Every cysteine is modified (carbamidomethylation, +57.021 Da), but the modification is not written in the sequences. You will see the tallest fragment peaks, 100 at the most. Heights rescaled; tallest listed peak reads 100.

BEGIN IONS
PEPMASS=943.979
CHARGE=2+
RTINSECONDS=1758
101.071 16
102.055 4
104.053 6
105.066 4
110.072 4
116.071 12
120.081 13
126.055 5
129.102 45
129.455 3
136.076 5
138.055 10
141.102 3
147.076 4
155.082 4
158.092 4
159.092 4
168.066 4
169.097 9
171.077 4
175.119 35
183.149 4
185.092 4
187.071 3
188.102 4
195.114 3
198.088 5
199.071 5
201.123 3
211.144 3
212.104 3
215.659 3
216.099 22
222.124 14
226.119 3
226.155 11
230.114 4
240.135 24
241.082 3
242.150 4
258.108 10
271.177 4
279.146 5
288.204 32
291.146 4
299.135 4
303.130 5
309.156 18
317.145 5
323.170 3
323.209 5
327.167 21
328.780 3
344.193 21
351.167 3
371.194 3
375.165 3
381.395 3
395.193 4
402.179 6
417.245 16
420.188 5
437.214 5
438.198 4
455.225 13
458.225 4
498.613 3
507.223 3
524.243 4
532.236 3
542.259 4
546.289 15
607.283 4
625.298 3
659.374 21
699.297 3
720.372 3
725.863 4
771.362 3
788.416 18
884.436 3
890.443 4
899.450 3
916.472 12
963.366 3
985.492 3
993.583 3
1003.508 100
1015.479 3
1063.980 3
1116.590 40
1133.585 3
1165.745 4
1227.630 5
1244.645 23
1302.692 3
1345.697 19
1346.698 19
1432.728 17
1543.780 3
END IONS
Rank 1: [-17.0265]-QKSQSTQISQELEELR
How sure: very high, 99%
PTMs: cyclisation to pyroglutamate on the N-terminus; Monoisotopic mass: 1885.9381 Da; Matched intensity: 69%; Bonds covered: 14 of 15; Protein's organism: Homo sapiens
Ion assignments: y1 +R (175.119), y2 +L (288.204), y3 +E (417.245), y4 +E (546.289), y5 +L (659.374), y6 +E (788.416), y7 +Q (916.472), y8 +S (1003.508), y9 +I (1116.590), y10 +Q (1244.645), y11 +T (1345.697), y12 +S (1432.728), b2 +[-17.0265]-QK (240.135), b3 +S (327.167), b4 +Q (455.225), b5 +S (542.259), b7 +TQ (771.362), y1-17 (158.092), y2-17 (271.177), y7-17 (899.450), y8-18 (985.492), y10-17 (1227.630), b2-18 (222.124), b3-18 (309.156), b4-18 (437.214), b4-17 (438.198), b5-18 (524.243), b6-18 (625.298), internal SQ-28 (188.102), internal SQ-18 (198.088), internal IS (201.123), internal TQ-18 (212.104), internal SQ (216.099), internal TQ (230.114), internal QI (242.150), internal QE (258.108), internal QST-18 (299.135), internal SQS (303.130), internal QST (317.145), internal KSQ (344.193), internal QEL (371.194), internal ISQE (458.225), imm Q (101.071), imm E (102.055), y11 13C (1346.698)

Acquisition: The analysed material came from Homo sapiens. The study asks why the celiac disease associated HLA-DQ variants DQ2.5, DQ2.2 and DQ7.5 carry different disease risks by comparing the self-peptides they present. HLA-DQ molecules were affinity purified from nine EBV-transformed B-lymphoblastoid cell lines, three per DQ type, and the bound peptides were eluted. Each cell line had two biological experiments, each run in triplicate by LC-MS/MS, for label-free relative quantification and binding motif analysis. The sample: strain: EBV-transformed B-lymphoblastoid cell line; material: cells; medium: RPMI with 10% fetal calf serum; extract: HLA-DQ bound peptides, anti-DQ affinity purification and acid elution; method: nano-LC C18, Q Exactive data-dependent acquisition, positive mode. Peptides were fragmented with HCD.